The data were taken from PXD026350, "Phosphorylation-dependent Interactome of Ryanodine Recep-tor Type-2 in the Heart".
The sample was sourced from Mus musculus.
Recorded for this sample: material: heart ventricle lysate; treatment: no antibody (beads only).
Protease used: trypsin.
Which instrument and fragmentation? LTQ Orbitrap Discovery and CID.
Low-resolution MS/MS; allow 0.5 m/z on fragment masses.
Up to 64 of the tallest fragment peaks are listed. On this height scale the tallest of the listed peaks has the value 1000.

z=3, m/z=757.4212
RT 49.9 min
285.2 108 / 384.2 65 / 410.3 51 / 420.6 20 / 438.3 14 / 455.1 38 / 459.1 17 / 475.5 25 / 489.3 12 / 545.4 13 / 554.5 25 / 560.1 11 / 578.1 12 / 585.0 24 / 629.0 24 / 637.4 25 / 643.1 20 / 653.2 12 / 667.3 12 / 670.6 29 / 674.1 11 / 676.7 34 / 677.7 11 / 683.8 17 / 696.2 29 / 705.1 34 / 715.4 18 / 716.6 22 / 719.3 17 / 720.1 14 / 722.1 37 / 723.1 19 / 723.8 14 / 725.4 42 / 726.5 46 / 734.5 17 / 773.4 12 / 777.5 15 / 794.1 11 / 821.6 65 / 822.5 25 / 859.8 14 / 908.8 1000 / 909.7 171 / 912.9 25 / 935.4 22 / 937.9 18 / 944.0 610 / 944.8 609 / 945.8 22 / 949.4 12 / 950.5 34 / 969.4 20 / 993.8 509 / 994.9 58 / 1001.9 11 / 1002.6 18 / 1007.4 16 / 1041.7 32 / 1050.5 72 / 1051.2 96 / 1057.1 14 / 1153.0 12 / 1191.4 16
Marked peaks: y5+ (637.4), y7+ (821.6), y8++ (475.5), y16++ (908.8), y17++ (944.0), y18++ (993.8), b2+ (285.2), b3+ (384.2), b13++ (725.4), y19-H2O++ (1041.7), y7+ isotope (822.5)
Leading candidate: (+57.02)-LNVAPVSDIIEIKSPDTFVR
Confidence: more likely than not, 75%
Lower-ranked matches: something unlisted [less likely, 25%]
Measured neutral mass: 2269.242 Da